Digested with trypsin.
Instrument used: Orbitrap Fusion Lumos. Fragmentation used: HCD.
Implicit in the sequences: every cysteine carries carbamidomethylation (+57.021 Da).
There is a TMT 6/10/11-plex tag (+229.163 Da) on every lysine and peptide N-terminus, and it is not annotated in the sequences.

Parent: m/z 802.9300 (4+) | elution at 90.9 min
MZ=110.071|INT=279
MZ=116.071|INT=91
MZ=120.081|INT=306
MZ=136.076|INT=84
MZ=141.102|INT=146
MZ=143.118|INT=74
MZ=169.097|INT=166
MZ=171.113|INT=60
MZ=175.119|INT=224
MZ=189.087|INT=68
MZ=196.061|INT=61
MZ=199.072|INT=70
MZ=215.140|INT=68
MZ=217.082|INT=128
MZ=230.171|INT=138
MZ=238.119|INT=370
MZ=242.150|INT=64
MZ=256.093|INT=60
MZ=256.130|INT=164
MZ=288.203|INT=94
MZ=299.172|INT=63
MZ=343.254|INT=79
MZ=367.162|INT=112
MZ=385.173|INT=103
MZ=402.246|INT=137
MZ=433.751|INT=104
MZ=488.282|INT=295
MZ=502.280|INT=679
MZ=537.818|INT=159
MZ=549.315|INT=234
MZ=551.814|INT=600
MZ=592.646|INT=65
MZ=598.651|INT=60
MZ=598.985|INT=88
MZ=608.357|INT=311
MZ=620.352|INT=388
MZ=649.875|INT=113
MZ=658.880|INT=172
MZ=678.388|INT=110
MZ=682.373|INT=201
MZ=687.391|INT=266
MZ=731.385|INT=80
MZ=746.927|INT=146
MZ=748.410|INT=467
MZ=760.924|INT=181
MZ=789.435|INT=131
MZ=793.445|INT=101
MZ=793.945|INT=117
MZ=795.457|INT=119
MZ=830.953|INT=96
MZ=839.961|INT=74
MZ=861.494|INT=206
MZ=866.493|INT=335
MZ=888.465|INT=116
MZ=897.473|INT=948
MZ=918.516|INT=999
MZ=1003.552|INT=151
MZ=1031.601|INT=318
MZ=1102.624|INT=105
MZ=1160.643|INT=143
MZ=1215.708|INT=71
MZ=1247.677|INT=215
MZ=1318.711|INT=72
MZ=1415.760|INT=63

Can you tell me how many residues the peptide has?
28 amino acid residues.

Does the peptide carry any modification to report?
No reportable modification.

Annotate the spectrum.
m/z 175.119: y1
m/z 288.203: y2
m/z 402.246: y3
m/z 549.315: y4
m/z 620.352: y5
m/z 748.410: y6
m/z 861.494: y7
m/z 918.516: y8
m/z 1031.601: y9
m/z 1160.643: y10
m/z 1247.677: y11
m/z 1318.711: y12
m/z 1415.760: y13
m/z 682.373: b4
m/z 795.457: b5
m/z 866.493: b6
m/z 433.751: b6²⁺
m/z 1003.552: b7
m/z 502.280: b7²⁺
m/z 1102.624: b8
m/z 551.814: b8²⁺
m/z 1215.708: b9
m/z 608.357: b9²⁺
m/z 658.880: b10²⁺
m/z 687.391: b11²⁺
m/z 760.924: b12²⁺
m/z 789.435: b13²⁺
m/z 839.961: b14²⁺
m/z 897.473: b15²⁺
m/z 598.651: b15³⁺
m/z 731.385: y6-NH3
m/z 649.875: b10-H2O²⁺
m/z 678.388: b11-H2O²⁺
m/z 830.953: b14-H2O²⁺
m/z 888.465: b15-H2O²⁺
m/z 141.102: int PA-CO
m/z 143.118: int LG-CO
m/z 169.097: int PA
m/z 171.113: int LG
m/z 189.087: int TD-CO
m/z 199.072: int TD-H2O
m/z 215.140: int IT
m/z 217.082: int TD
m/z 238.119: int PAS-H2O
m/z 242.150: int LQ
m/z 256.130: int PAS
m/z 299.172: int GLQ
m/z 385.173: int TDPA
m/z 110.071: imm. H
m/z 120.081: imm. F
m/z 230.171: whole tag
m/z 598.985: b15³⁺ M+1

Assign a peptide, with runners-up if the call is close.
VTHDIAHVITGFGTDPASELGLQAFNLR
ID confidence: firm

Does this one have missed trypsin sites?
There are none.

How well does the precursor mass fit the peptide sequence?
The error is +0.9 ppm relative to the theoretical m/z of 802.9293.